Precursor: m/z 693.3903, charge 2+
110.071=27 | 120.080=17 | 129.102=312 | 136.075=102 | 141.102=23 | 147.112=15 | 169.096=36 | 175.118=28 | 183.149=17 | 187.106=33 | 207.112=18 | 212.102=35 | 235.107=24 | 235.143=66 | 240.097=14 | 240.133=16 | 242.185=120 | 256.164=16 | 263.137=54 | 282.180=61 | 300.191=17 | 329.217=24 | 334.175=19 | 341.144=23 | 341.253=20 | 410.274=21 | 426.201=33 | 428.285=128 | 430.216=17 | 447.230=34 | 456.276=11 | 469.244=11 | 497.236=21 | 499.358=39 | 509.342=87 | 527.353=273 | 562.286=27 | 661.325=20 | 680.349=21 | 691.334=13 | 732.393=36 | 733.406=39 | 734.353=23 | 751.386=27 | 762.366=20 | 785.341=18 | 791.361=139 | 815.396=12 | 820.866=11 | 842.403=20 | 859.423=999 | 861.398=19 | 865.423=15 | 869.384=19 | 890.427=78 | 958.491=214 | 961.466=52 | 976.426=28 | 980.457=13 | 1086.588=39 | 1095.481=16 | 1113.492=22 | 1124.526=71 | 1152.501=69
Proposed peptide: VSLKVPAETQTGR (confident, 99%)
PTMs: none; Error: -1.0 ppm; Matched intensity: 57%; Bonds covered: 8 of 12; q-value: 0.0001; Protein match: Chaperone protein DnaJ (dnaJ, O34242); Protein's organism: Vibrio cholerae; Measured neutral mass: 1384.766 Da; Order taken from the database: V1-S2, T9-G12
Fragment assignments: {"175.118": "y1", "562.286": "y5", "691.334": "y6", "762.366": "y7", "859.423": "y8", "430.216": "y8++", "958.491": "y9", "1086.588": "y10", "187.106": "b2", "300.191": "b3", "428.285": "b4", "527.353": "b5", "842.403": "y8-NH3", "169.096": "b2-H2O", "282.180": "b3-H2O", "410.274": "b4-H2O", "509.342": "b5-H2O", "499.358": "a5", "242.185": "int(LK)", "329.217": "int(SLK)", "341.253": "int(LKV)"}

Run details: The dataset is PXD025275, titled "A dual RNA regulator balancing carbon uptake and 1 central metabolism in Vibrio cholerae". The sample was taken from Vibrio cholerae O1 biovar El Tor str. N16961. Anti-FLAG co-immunoprecipitation from mid-log LB cultures; SP3 cleanup, reduction, alkylation, trypsin digestion; nanoLC on Acclaim PepMap C18 (50 cm) coupled to Q Exactive Plus; Proteome Discoverer SequestHT search. Experimental condition: material: cell lysate immunoprecipitate; genotype: wild type with SPA-tagged vcdP over-expression plasmid; treatment: anti-FLAG pull-down; medium: LB; time: mid-log phase. Digested with trypsin. Data were collected with HCD fragmentation on Q Exactive Plus.